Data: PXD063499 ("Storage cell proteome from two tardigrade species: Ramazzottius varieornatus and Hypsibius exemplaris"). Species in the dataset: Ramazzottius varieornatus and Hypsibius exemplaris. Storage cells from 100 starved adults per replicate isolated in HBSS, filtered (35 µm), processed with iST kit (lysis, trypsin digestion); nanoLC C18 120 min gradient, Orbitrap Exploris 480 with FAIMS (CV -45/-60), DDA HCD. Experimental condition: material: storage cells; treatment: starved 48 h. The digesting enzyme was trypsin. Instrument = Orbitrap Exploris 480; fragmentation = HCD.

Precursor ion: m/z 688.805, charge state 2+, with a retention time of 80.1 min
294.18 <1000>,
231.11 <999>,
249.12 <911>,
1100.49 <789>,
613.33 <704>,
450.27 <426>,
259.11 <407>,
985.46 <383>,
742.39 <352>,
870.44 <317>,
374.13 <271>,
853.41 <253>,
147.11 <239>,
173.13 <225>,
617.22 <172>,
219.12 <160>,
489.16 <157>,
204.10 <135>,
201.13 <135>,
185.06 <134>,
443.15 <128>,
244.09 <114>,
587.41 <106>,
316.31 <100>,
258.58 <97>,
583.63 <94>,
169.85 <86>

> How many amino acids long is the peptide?
Number of residues: 11.

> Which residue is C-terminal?
K, lysine.

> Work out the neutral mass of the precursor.
Neutral mass: 1375.595 Da; formula: (m/z − 1.00728) × 2.

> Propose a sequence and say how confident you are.
EFDDQEYGVFK
Confidence in the match: 99%

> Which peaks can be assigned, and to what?
294.18 [y2] | 249.12 [a2] | 1100.49 [y9] | 613.33 [y5] | 450.27 [y4] | 259.11 [b2-H2O] | 985.46 [y8] | 870.44 [y7] | 374.13 [b3-H2O] | 853.41 [y7-NH3] | 147.11 [y1] | 617.22 [b5-H2O] | 489.16 [b4-H2O]

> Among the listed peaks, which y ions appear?
y1, y2, y4, y5, y7, y8 and y9.

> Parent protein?
Uncharacterized protein (RvY_04732-1, A0A1D1V1T3, Ramazzottius varieornatus), residues 176 to 186.

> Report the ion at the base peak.
The ion y2 accounts for m/z 294.18: the last 2 residues (FK), charge 1+.